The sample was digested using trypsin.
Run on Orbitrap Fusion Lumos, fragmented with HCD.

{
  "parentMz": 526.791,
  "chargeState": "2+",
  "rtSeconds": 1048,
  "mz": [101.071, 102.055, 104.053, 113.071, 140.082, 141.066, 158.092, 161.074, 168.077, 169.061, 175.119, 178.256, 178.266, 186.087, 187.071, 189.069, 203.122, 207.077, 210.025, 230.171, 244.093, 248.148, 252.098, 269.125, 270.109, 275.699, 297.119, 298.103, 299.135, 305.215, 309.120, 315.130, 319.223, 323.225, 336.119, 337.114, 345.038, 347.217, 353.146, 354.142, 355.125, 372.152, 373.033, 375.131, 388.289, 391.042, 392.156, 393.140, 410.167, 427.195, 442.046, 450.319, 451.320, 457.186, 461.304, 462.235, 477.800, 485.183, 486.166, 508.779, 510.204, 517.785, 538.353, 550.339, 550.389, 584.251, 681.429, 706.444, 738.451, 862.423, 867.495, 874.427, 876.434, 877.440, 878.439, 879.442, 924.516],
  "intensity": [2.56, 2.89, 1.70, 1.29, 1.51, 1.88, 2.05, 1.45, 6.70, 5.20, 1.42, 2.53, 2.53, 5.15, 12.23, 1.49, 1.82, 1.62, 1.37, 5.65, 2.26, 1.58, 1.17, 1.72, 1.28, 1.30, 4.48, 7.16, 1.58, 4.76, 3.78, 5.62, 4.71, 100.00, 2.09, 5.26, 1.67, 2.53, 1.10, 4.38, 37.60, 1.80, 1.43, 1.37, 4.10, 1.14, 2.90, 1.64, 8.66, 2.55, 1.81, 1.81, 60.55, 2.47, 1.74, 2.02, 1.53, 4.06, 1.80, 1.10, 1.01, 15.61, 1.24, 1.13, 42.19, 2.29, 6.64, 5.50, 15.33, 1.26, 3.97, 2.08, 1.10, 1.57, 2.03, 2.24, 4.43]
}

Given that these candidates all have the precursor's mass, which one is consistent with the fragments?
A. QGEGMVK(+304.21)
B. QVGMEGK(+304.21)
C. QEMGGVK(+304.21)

QGEGMVK(+304.21), choice A. Matched b and y fragment ions: 9 for A, 2 for B and 3 for C.

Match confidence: 0.99
Fragment annotation: 451.320 = y1, 550.389 = y2, 681.429 = y3, 738.451 = y4, 867.495 = y5, 924.516 = y6, 186.087 = b2, 315.130 = b3, 372.152 = b4, 168.077 = b2-H2O, 169.061 = b2-NH3, 297.119 = b3-H2O, 298.103 = b3-NH3, 354.142 = b4-H2O, 355.125 = b4-NH3, 485.183 = b5-H2O, 486.166 = b5-NH3, 584.251 = b6-H2O, 101.071 = a1, 158.092 = a2, 517.785 = precursor-H2O++, 161.074 = internal-GM-CO, 187.071 = internal-GE, 189.069 = internal-GM, 244.093 = internal-GEG, 375.131 = internal-GEGM, 102.055 = E immonium, 104.053 = M immonium, 305.215 = tag ion